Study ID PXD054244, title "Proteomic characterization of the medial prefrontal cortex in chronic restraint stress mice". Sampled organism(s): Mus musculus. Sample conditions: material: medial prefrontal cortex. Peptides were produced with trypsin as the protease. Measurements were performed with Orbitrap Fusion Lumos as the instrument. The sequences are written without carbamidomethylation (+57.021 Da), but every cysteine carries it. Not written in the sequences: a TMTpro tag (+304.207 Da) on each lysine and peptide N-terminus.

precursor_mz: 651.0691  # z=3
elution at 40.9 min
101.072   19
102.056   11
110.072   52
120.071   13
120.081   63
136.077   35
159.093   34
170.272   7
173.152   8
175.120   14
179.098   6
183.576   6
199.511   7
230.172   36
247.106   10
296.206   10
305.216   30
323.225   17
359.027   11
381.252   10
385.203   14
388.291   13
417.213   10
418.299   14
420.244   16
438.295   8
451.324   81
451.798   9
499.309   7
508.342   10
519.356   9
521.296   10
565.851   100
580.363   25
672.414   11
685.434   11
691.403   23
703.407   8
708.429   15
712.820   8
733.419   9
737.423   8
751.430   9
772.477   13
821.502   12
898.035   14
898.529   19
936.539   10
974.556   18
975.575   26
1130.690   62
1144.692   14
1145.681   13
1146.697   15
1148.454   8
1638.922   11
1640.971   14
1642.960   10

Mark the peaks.
immonium Q 101.072, immonium E 102.056, cleaved tag 305.216, y1 451.324, b5^2+ 451.798, b6^2+ 508.342, b7^2+ 565.851, y2 580.363, b3-17 685.434, y3-17 691.403, y3 708.429, y10-17^2+ 737.423, b4-17 772.477, y4 821.502, y5 936.539, b7 1130.690, y7-18 1144.692, y7-17 1145.681

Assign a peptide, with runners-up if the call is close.
RIQSLLDIQEK, probability 99%

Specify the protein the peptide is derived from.
Ubiquitin carboxyl-terminal hydrolase 7 (Usp7, Q6A4J8), residues 1024 to 1034.

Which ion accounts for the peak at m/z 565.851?
What appears at m/z 565.851 is b7^2+, namely the first 7 residues (RIQSLLD), charge 2+.

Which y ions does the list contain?
y1, y2, y3, y4 and y5.

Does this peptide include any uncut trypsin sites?
1, located after R1.